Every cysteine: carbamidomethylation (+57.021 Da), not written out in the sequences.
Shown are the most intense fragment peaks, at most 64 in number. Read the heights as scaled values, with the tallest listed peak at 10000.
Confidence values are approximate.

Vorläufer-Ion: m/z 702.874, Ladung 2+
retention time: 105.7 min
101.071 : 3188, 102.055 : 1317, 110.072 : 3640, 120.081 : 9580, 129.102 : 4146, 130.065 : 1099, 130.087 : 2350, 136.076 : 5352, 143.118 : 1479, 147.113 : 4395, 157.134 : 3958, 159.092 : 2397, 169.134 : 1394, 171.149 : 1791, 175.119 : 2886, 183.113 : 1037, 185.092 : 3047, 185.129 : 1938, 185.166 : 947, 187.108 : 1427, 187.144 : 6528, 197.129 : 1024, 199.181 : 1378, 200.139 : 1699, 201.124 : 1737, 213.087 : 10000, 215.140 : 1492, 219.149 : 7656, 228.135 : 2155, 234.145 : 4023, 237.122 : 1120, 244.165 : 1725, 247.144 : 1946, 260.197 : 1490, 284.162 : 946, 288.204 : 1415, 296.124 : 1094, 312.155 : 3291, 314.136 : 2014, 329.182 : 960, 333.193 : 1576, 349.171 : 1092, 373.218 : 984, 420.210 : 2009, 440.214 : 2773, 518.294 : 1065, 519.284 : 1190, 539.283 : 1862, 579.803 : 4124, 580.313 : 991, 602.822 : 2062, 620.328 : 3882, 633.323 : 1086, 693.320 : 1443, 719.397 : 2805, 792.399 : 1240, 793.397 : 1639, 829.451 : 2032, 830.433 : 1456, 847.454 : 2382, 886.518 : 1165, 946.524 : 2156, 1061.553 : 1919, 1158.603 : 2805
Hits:
1) VFPDVQVTVADSK (secure, 99%)
Modifications: none; Molecular formula: C63H101N15O21; Calculated monoisotopic mass: 1403.7296 Da; Bonds covered: 11 of 12; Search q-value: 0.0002; Measured neutral mass: 1403.733 Da
Marked peaks:
101.071 : 3188 = immonium Q, 102.055 : 1317 = n/a, 110.072 : 3640 = n/a, 120.081 : 9580 = immonium F, 129.102 : 4146 = y1-H2O, 130.065 : 1099 = n/a, 130.087 : 2350 = y1-NH3, 136.076 : 5352 = n/a, 143.118 : 1479 = n/a, 147.113 : 4395 = y1, 157.134 : 3958 = n/a, 159.092 : 2397 = n/a, 169.134 : 1394 = n/a, 171.149 : 1791 = n/a, 175.119 : 2886 = n/a, 183.113 : 1037 = n/a, 185.092 : 3047 = n/a, 185.129 : 1938 = n/a, 185.166 : 947 = n/a, 187.108 : 1427 = n/a, 187.144 : 6528 = n/a, 197.129 : 1024 = n/a, 199.181 : 1378 = n/a, 200.139 : 1699 = n/a, 201.124 : 1737 = n/a, 213.087 : 10000 = n/a, 215.140 : 1492 = n/a, 219.149 : 7656 = a2, 228.135 : 2155 = n/a, 234.145 : 4023 = y2, 237.122 : 1120 = n/a, 244.165 : 1725 = n/a, 247.144 : 1946 = b2, 260.197 : 1490 = n/a, 284.162 : 946 = n/a, 288.204 : 1415 = n/a, 296.124 : 1094 = n/a, 312.155 : 3291 = internal-PDV, 314.136 : 2014 = n/a, 329.182 : 960 = internal-QVT, 333.193 : 1576 = n/a, 349.171 : 1092 = y3, 373.218 : 984 = n/a, 420.210 : 2009 = y4, 440.214 : 2773 = internal-PDVQ, 518.294 : 1065 = n/a, 519.284 : 1190 = y5, 539.283 : 1862 = internal-PDVQV, 579.803 : 4124 = y11(2+), 580.313 : 991 = n/a, 602.822 : 2062 = n/a, 620.328 : 3882 = y6, 633.323 : 1086 = n/a, 693.320 : 1443 = n/a, 719.397 : 2805 = y7, 792.399 : 1240 = n/a, 793.397 : 1639 = n/a, 829.451 : 2032 = y8-H2O, 830.433 : 1456 = y8-NH3, 847.454 : 2382 = y8, 886.518 : 1165 = n/a, 946.524 : 2156 = y9, 1061.553 : 1919 = y10, 1158.603 : 2805 = y11

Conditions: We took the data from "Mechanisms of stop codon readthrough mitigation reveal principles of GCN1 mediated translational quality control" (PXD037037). Species listed for the study: Caenorhabditis elegans and Homo sapiens. Enzymatic digestion was performed using trypsin. Instrument: Q Exactive HF; fragmentation: HCD.